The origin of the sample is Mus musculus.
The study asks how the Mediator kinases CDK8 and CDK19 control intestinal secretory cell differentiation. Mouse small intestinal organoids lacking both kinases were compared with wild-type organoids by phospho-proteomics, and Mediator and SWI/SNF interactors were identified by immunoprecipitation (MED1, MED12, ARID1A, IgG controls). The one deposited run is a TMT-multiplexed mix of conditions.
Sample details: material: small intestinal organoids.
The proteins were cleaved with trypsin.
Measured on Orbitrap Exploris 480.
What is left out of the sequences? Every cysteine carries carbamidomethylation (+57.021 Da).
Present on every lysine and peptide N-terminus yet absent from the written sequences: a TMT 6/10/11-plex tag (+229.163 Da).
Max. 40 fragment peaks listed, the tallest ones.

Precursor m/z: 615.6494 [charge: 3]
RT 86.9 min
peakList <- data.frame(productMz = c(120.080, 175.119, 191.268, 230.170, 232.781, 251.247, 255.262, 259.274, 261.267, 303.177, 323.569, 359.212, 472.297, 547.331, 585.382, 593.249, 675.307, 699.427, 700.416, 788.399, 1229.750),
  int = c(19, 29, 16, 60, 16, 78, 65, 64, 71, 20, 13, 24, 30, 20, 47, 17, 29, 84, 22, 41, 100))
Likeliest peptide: EILNM[Oxidation]PNLNEEQR
Confidence: 75%
Alternative assignments: EILNMP[Oxidation]NLNEEQR (confidence 20%)
Same sequence; the site is what is uncertain.
Protein: Immunoglobulin G-binding protein A (spa, P38507) | Species: Staphylococcus aureus | Measured neutral mass: 1843.926 Da
Assigned peaks for the first candidate: 699.427 [b4] | 230.170 [whole tag] | 585.382 [b3] | 788.399 [y6] | 472.297 [b2] | 675.307 [y5] | 175.119 [y1] | 359.212 [b1] | 303.177 [y2]